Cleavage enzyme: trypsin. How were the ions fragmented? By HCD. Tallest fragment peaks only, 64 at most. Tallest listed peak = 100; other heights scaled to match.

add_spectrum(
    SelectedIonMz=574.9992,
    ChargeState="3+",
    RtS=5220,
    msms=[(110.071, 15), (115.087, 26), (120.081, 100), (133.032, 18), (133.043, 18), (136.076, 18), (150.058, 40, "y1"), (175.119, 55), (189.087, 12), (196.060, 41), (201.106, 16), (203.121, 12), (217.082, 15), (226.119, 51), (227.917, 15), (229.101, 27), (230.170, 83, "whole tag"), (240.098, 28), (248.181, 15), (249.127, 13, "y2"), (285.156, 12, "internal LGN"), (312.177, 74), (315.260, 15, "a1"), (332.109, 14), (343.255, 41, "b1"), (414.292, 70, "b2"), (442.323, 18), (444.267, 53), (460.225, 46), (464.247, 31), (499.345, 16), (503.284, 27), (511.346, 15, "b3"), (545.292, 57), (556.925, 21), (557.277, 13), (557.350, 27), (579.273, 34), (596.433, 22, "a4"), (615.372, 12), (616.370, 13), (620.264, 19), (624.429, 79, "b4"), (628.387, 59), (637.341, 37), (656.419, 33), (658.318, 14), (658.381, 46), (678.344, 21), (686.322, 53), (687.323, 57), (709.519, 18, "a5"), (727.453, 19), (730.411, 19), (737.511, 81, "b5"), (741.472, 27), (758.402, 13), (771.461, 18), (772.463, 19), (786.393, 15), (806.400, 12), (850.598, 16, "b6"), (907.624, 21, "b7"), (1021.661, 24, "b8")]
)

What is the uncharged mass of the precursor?
First m/z − 1.00728, then × 3: 1721.976 Da.

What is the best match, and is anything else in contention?
1) (+229.16)-LAPLLLGNPQPMVM | almost certain, 99%

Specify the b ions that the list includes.
b1, b2, b3, b4, b5, b6, b7 and b8.